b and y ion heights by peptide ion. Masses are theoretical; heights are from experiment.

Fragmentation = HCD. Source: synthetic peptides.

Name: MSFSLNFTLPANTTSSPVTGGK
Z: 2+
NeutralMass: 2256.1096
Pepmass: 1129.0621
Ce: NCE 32
peaks:
- [219.080, 0.06, "b2"]
- [261.156, 0.07, "y3"]
- [362.203, 0.12, "y4"]
- [558.325, 0.37, "y6"]
- [645.357, 0.14, "y7"]
- [732.389, 0.11, "y8"]
- [833.436, 0.10, "y9"]
- [928.423, 0.05, "b8"]
- [1048.527, 0.08, "y11"]
- [1216.617, 1.00, "y13"]
- [1329.701, 0.16, "y14"]
- [1430.749, 0.14, "y15"]
- [1691.860, 0.07, "y17"]

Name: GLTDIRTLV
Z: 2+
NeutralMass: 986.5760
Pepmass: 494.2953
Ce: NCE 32
peaks:
- [118.086, 0.13, "y1"]
- [171.113, 0.28, "b2"]
- [231.170, 0.03, "y2"]
- [272.160, 0.06, "b3"]
- [387.187, 0.02, "b4"]
- [409.243, 0.02, "y7++"]
- [435.756, 0.01, "b8++"]
- [488.319, 0.19, "y4"]
- [601.403, 1.00, "y5"]
- [656.373, 0.06, "b6"]
- [716.430, 0.50, "y6"]
- [757.420, 0.10, "b7"]
- [817.478, 0.89, "y7"]
- [870.504, 0.07, "b8"]

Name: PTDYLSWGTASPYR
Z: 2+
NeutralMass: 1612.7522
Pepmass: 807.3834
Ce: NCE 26
peaks:
- [175.119, 0.03, "y1"]
- [199.108, 0.13, "b2"]
- [314.135, 0.36, "b3"]
- [338.182, 0.01, "y2"]
- [435.235, 0.18, "y3"]
- [477.198, 0.39, "b4"]
- [522.267, 0.18, "y4"]
- [590.282, 0.30, "b5"]
- [593.304, 0.11, "y5"]
- [677.314, 0.17, "b6"]
- [694.352, 0.14, "y6"]
- [751.373, 0.68, "y7"]
- [863.393, 0.05, "b7"]
- [920.415, 0.03, "b8"]
- [937.453, 0.45, "y8"]
- [1021.463, 0.01, "b9"]
- [1024.485, 1.00, "y9"]
- [1092.500, 0.02, "b10"]
- [1137.569, 0.34, "y10"]
- [1179.532, 0.03, "b11"]
- [1300.632, 0.08, "y11"]
- [1415.659, 0.13, "y12"]
- [1516.707, 0.05, "y13"]

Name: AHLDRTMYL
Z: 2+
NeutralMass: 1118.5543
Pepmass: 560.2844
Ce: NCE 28
peaks:
- [132.102, 0.05, "y1"]
- [209.103, 0.69, "b2"]
- [295.165, 0.14, "y2"]
- [297.161, 0.01, "b5++"]
- [322.187, 0.12, "b3"]
- [347.685, 0.05, "b6++"]
- [413.205, 0.18, "b7++"]
- [426.206, 0.01, "y3"]
- [437.214, 0.02, "b4"]
- [494.737, 0.30, "b8++"]
- [524.766, 0.54, "y8++"]
- [593.315, 0.02, "b5"]
- [683.354, 0.06, "y5"]
- [694.363, 0.04, "b6"]
- [798.381, 0.34, "y6"]
- [825.404, 0.25, "b7"]
- [911.466, 1.00, "y7"]
- [988.467, 0.09, "b8"]
- [1048.524, 0.01, "y8"]

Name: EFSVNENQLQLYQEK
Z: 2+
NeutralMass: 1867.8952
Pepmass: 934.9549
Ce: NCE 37
peaks:
- [147.113, 0.18, "y1"]
- [276.155, 0.40, "y2"]
- [277.118, 0.40, "b2"]
- [364.150, 0.24, "b3"]
- [404.214, 0.38, "y3"]
- [463.219, 0.02, "b4"]
- [567.277, 1.00, "y4"]
- [577.262, 0.06, "b5"]
- [680.361, 0.62, "y5"]
- [706.304, 0.02, "b6"]
- [808.420, 0.31, "y6"]
- [921.504, 0.29, "y7"]
- [948.406, 0.01, "b8"]
- [1049.563, 0.08, "y8"]
- [1163.605, 0.16, "y9"]
- [1292.648, 0.05, "y10"]
- [1302.632, 0.01, "b11"]
- [1406.691, 0.12, "y11"]

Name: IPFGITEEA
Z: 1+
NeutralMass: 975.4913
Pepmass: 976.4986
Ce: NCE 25
peaks:
- [211.144, 0.13, "b2"]
- [219.098, 0.03, "y2"]
- [348.140, 0.03, "y3"]
- [358.213, 0.09, "b3"]
- [415.234, 0.70, "b4"]
- [449.188, 0.08, "y4"]
- [528.318, 0.91, "b5"]
- [562.272, 0.03, "y5"]
- [619.293, 0.12, "y6"]
- [629.366, 0.39, "b6"]
- [758.408, 0.67, "b7"]
- [766.362, 0.15, "y7"]
- [863.415, 0.77, "y8"]
- [887.451, 1.00, "b8"]